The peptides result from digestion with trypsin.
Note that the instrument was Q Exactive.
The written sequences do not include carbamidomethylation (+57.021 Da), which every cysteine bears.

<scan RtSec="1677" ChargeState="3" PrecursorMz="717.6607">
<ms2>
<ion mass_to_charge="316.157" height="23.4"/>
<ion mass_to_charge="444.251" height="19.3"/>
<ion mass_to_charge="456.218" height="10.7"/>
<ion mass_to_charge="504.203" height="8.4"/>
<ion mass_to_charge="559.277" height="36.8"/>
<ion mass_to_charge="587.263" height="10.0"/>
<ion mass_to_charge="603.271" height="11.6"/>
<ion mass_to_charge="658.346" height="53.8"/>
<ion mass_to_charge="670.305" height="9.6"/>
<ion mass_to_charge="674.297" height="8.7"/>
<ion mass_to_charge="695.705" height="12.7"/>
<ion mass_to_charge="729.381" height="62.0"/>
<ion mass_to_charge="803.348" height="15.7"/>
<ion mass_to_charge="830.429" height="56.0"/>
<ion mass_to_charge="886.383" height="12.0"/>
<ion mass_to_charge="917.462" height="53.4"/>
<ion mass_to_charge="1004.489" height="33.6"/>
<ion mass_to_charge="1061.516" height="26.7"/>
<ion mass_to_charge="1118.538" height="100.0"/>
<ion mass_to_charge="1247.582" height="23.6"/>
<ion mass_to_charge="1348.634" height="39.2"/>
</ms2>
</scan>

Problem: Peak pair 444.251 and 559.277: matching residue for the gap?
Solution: Between the peaks lies a gap of 115.026, matching aspartate (D), for which the residue mass is 115.027.

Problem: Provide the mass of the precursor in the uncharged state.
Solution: The expression (m/z − 1.00728) × 3 evaluates to 2149.960 Da.

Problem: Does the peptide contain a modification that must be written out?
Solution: No modifications to list.

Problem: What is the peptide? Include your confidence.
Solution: SEVSAEAETEGGSSTAVDEAPK, secure, 99%

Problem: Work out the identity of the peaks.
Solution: y(4)+ (444.25), y(5)+ (559.28), y(6)+ (658.35), y(7)+ (729.38), y(8)+ (830.43), y(9)+ (917.46), y(10)+ (1004.49), y(11)+ (1061.52), y(12)+ (1118.54), y(13)+ (1247.58), y(14)+ (1348.63), b(3)+ (316.16), b(6)+ (603.27), b(7)+ (674.30), b(8)+ (803.35), b(5)-H2O+ (456.22), b(9)-H2O+ (886.38)

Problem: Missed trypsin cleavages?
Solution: None present.